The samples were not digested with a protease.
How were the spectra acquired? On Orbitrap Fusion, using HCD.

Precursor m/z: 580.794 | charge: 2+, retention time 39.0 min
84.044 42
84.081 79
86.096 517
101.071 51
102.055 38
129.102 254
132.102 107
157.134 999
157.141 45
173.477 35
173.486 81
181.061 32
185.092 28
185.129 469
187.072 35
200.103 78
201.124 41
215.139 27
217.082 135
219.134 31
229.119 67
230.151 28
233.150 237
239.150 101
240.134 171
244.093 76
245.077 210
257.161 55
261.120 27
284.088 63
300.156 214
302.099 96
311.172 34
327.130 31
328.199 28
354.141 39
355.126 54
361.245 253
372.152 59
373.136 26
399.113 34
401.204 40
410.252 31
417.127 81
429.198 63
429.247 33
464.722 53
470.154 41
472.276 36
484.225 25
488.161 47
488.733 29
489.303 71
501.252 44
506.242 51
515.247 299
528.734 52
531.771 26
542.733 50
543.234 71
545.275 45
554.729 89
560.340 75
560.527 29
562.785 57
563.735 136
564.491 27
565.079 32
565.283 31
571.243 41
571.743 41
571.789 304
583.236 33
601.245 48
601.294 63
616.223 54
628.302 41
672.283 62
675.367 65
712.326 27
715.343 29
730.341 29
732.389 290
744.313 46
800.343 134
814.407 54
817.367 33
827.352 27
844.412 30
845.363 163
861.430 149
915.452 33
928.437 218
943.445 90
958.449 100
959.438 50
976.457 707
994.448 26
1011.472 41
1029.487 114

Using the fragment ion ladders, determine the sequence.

The precursor at m/z 580.794 with charge 2+ has a neutral mass of 1159.573 Da.

y series, reading in from the C-terminus, initial value water plus a proton (19.018):
y1 132.102: +113.084 = L/I
y2 233.150: +101.048 = T
y3 361.245: +128.095 = K
y4 489.303: +128.058 = Q
y5 560.340: +71.037 = A
y6 675.367: +115.027 = D
y7 732.389: +57.022 = G
y8 861.430: +129.041 = E
y9 976.457: +115.027 = D
Interval from the last y ion to the full peptide (MH+): 184.12 = a gap consistent with A + L/I

From a start of one proton (1.007), the b ions read from the N-terminal end:
b2 185.129: +184.122 = a gap consistent with A + L/I
b3 300.156: +115.027 = D
b4 429.198: +129.042 = E
b6 601.245: +172.047 = a gap consistent with D + G
b7 672.283: +71.038 = A
b8 800.343: +128.060 = Q
b9 928.437: +128.094 = K
b10 1029.487: +101.050 = T
Step from the final b ion to the whole peptide (MH+ - H2O): 113.08 = L/I

From these steps alone: <184.122>DEGDAQKTL. L is written for L/I.

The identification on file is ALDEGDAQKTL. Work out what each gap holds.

AL weighs 184.121, for the gap of 184.122.
Total: 1159.572 Da calculated, 1159.573 Da from the precursor.

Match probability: 0.99
What each peak is: y1 132.102, y2 233.150, y3 361.245, y4 489.303, y5 560.340, y6 675.367, y7 732.389, y8 861.430, y9 976.457, y9(2+) 488.733, y10(2+) 545.275, b2 185.129, b3 300.156, b4 429.198, b6 601.245, b7 672.283, b8 800.343, b9 928.437, b9(2+) 464.722, b10 1029.487, b10(2+) 515.247, y2-H2O 215.139, y4-NH3 472.276, y8-NH3 844.412, y9-H2O 958.449, y9-NH3 959.438, b6-H2O 583.236, b10-H2O 1011.472, b10-H2O(2+) 506.242, a2 157.134, a4 401.204, p-H2O(2+) 571.789, int EG 187.072, int AQ 200.103, int LD-CO 201.124, int DE-CO 217.082, int LD 229.119, int KT 230.151, int GDA 244.093, int DE 245.077, int QK 257.161, int DEG-H2O 284.088, int DEG 302.099, int AQK 328.199, int GDAQ 372.152, int EGDA 373.136, int DEGD 417.127, int AQKT 429.247, imm E-H2O 84.044, imm K-NH3 84.081, imm L/I 86.096, imm Q 101.071, imm E 102.055